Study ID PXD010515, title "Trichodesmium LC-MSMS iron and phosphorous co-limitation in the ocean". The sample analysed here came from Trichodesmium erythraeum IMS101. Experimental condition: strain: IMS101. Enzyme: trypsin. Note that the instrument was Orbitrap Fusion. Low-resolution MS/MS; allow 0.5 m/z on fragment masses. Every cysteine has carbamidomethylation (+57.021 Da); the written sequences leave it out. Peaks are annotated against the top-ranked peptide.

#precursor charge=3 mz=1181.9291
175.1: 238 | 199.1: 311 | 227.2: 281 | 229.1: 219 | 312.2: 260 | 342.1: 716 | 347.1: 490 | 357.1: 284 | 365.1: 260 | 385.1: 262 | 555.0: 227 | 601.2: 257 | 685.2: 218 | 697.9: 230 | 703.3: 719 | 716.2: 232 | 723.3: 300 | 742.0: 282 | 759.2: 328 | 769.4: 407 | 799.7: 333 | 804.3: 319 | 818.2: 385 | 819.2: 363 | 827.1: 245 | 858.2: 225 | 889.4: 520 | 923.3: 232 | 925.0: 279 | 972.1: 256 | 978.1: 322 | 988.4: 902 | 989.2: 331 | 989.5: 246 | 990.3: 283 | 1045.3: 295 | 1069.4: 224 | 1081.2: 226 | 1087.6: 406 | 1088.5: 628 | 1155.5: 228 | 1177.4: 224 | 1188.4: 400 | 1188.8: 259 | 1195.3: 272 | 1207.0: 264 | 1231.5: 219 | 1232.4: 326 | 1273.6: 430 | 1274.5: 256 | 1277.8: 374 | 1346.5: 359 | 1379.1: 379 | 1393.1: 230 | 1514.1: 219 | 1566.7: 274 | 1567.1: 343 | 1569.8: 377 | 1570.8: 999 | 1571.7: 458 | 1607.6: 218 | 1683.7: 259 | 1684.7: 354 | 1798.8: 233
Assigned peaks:
- y10, 988.4
- y7, 703.3
- b3, 342.1
- y13, 1273.6
- y11, 1087.6
- y8, 818.2
- y27++, 1379.1
- y16, 1569.8
- a2, 199.1
- b2, 227.2
- y31++, 1566.7
- a4, 385.1
- y17, 1683.7
- y13 13C, 1274.5
- y1, 175.1
- y21+++, 716.2
- y22++, 1155.5
Peptide candidates:
  ILDAGCGTGSSTDYLVHLNPQASVVGIDLSSGALR - 90%
Error: -0.6 ppm | Bonds covered: 14 of 34 | Organism: Trichodesmium erythraeum | Neutral mass: 3542.765 Da